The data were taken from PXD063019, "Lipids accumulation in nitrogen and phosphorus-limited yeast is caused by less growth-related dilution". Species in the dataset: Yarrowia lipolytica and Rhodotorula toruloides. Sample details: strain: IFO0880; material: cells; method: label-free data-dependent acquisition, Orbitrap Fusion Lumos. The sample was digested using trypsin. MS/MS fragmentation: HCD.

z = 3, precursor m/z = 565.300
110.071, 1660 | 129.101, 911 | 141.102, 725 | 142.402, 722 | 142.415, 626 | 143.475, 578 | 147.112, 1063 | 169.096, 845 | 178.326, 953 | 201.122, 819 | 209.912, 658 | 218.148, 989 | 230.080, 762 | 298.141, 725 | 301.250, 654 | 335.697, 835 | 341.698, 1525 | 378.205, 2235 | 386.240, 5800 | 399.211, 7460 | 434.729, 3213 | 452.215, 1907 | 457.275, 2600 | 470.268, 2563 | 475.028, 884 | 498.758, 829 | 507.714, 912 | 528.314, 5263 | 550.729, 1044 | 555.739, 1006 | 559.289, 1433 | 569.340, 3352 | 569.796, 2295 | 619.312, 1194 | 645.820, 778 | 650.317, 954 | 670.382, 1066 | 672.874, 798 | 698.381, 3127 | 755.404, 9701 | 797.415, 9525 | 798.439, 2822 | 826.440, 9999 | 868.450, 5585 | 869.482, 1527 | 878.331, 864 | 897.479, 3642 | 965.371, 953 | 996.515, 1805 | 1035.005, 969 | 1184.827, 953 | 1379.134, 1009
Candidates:
- DRVVVEGAADT[Dehydrated]AAAPAAK, more likely than not, 65%
- DRVVVEGAAD[Dehydrated]TAAAPAAK, less likely, 25%
Peaks accounted for for the leading candidate:
* 129.101 = y_1-18
* 141.102 = internal AP-28
* 147.112 = y_1
* 169.096 = internal AP
* 201.122 = y_2-17
* 218.148 = y_2
* 341.698 = y_8(2+)
* 378.205 = b_7(2+)
* 386.240 = y_4
* 399.211 = y_9(2+)
* 434.729 = y_10(2+)
* 457.275 = y_5
* 470.268 = b_4
* 498.758 = y_12(2+)
* 528.314 = y_6
* 569.340 = b_5
* 619.312 = b_13(2+)
* 645.820 = b_14-18(2+)
* 698.381 = b_6
* 755.404 = b_7
* 797.415 = y_9
* 826.440 = b_8
* 868.450 = y_10
* 869.482 = a_9
* 897.479 = b_9
* 996.515 = y_12